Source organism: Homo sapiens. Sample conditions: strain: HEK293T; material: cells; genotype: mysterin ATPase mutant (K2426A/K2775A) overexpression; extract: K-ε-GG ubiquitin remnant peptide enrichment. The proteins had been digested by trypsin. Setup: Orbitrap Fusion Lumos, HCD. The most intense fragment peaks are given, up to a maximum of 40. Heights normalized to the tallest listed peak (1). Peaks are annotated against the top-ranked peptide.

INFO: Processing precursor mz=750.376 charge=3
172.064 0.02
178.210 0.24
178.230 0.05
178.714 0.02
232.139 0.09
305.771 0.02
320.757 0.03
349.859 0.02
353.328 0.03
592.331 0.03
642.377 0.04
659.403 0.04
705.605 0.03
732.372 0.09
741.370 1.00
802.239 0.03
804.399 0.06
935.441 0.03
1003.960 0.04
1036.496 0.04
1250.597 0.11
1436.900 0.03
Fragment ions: 741.370 = b(12)^2, 732.372 = b(12)-H2O^2
Assignment: IQYTVYDRAENKGTC(cam)KFR
Chance of being right: 0.60
Not ruled out: none of these, 0.40